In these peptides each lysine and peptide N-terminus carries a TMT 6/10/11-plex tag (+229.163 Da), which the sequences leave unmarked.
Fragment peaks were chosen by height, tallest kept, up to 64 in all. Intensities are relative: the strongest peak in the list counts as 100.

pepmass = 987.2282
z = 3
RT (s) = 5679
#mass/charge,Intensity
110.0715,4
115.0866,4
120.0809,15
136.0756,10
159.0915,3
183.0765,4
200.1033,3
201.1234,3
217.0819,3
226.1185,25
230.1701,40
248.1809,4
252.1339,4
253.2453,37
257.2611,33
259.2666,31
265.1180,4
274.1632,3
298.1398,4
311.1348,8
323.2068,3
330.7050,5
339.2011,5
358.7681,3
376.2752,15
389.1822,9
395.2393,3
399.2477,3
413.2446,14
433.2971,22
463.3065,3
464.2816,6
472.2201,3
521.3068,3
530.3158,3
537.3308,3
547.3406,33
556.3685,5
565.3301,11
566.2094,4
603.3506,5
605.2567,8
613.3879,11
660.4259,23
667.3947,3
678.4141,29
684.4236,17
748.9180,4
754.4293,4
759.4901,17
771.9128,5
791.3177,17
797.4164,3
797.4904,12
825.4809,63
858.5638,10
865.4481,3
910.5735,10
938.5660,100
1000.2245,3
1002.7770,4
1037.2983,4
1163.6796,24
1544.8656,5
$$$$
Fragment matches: 376.2752 y1 +K; 433.2971 y2 +G; 547.3406 y3 +N; 660.4259 y4 +L; 759.4901 y5 +V; 858.5638 y6 +V; 464.2816 b2 +PH; 565.3301 b3 +T; 678.4141 b4 +L; 825.4809 b5 +F; 413.2446 b5²⁺; 938.5660 b6 +L; 1163.6796 b8 +PQ; 771.9128 b11²⁺ +YTD; 530.3158 y3-NH3; 274.1632 b3-H2O²⁺; 330.7050 b4-H2O²⁺; 537.3308 a3; 797.4904 a5; 910.5735 a6; 217.0819 int TD; 226.1185 int PQ; 265.1180 int YT; 339.2011 int LPQ; 389.1822 int PQY; 605.2567 int PQYTD; 110.0715 imm. H; 120.0809 imm. F; 136.0756 imm. Y; 230.1701 whole tag
Interpretation: PHTLFLPQYTDADFILVVLNGK (confidence 99%)
Mods: only the fixed ones | Calculated monoisotopic mass: 2958.6625 Da | Precursor mass error: +0.1 ppm | Bond coverage: 13 of 21 | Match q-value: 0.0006 | Observed mass: 2958.663 Da | Residues whose order the peaks leave open: P1-H2, P7-Q8, Y9-D11, A12-L16

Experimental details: This sample is of Lathyrus oleraceus subsp. oleraceus origin. Sample conditions: material: seed protein isolate. Enzymatic digestion was performed using trypsin. The instrument in this experiment was Q Exactive.